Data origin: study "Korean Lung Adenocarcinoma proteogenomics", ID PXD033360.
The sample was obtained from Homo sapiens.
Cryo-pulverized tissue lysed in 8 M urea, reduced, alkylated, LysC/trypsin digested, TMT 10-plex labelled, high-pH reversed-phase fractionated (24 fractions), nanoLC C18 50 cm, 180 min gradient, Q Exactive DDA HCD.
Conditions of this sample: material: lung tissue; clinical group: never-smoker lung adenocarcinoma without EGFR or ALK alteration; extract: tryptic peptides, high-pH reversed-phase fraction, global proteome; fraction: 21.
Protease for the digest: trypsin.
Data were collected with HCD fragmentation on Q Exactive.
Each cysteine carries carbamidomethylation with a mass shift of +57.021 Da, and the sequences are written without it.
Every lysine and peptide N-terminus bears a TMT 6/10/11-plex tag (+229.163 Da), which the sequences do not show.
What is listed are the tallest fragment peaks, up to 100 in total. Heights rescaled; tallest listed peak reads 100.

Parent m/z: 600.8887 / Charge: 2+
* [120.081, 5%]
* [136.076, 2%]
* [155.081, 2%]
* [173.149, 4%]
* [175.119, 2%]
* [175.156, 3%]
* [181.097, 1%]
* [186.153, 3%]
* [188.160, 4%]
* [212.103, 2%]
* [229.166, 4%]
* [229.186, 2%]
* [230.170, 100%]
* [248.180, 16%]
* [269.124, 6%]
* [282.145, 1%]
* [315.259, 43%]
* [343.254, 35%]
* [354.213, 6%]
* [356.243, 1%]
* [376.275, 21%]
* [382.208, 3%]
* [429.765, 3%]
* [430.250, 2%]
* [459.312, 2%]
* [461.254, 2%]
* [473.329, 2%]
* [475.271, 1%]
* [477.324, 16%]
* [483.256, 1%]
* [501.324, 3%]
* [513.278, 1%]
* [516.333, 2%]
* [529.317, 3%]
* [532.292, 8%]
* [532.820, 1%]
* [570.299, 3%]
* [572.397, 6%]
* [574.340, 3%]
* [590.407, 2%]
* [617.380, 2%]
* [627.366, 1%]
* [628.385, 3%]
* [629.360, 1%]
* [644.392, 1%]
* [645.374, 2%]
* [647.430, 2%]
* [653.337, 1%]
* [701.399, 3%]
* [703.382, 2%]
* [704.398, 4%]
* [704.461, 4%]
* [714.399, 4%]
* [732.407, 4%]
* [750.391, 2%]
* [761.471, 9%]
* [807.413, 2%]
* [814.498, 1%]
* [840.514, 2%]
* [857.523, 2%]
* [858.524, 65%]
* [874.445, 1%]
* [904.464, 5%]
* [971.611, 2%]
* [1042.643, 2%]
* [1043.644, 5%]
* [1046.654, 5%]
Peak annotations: 376.28 = y1 +K; 477.32 = y2 +T; 590.41 = y3 +I; 647.43 = y4 +G; 761.47 = y6 +GG; 858.52 = y7 +P; 429.77 = y7++; 343.25 = b1 +I; 459.31 = y2-H2O; 572.40 = y3-H2O; 840.51 = y7-H2O; 315.26 = a1; 155.08 = int PG; 212.10 = int PGG; 269.12 = int PGGG; 382.21 = int PGGGI; 483.26 = int PGGGIT; 230.17 = tag ion
Call: IPGGGITK - 0.99
PTMs: only the fixed ones; Theoretical neutral mass: 1199.7644 Da; Cleavages seen: 6 of 7; Protein: Proteasome assembly chaperone 2 (PSMG2, Q969U7); Location: 181-188; Organism: Homo sapiens; Neutral mass: 1199.763 Da; Stretches of unproven order: none